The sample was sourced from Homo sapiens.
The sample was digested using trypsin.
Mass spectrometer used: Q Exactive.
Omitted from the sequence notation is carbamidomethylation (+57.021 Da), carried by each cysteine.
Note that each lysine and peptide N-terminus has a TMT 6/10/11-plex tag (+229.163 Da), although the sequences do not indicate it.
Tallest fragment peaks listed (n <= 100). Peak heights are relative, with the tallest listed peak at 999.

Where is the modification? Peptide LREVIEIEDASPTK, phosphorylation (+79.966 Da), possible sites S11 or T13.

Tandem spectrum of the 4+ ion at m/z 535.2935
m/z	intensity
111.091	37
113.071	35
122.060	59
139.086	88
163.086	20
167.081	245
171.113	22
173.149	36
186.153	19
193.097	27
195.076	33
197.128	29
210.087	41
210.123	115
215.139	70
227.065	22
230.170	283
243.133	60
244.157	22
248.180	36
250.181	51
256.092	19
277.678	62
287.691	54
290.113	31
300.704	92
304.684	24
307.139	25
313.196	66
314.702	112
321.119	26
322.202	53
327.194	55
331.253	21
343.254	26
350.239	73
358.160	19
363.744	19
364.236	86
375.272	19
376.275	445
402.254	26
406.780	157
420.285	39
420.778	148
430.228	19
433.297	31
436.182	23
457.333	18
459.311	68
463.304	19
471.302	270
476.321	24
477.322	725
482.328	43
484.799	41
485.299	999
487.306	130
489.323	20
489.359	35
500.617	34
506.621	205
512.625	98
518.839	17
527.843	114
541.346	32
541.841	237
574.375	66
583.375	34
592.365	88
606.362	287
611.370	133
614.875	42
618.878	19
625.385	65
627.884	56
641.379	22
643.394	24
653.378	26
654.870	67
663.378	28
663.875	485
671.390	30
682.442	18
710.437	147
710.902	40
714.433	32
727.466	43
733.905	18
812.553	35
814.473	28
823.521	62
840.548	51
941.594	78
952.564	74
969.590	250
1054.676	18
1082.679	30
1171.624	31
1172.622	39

The ion evidence from y3^2 at 287.691, y2 at 477.322 and y3 at 574.375 matches a modified S11 and not a modification on T13. The modification sits at S11, so the peptide is LREVIEIEDAS(ph)PTK.

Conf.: 99%
Fragment matches: internal-IE-CO (215.139); tag ion (230.170); internal-IE (243.133); b2^2 (250.181); y3^2 (287.691); b3^2 (314.702); y4-H3PO4^2 (322.202); b1 (343.254); internal-IED (358.160); b4^2 (364.236); y1 (376.275); b5^2 (420.778); y2-H2O (459.311); y2 (477.322); b2-NH3 (482.328); b6^2 (485.299); b7^2 (541.841); y3 (574.375); b8^2 (606.362); b3-NH3 (611.370); y4-H3PO4 (643.394); b9-H2O^2 (654.870); b9^2 (663.875); b4-NH3 (710.437); y5-H3PO4 (714.433); b4 (727.466); b11-H3PO4^2 (733.905); a5 (812.553); b5-NH3 (823.521); b5 (840.548); a6 (941.594); b6-NH3 (952.564); b6 (969.590); a7 (1054.676); b7 (1082.679)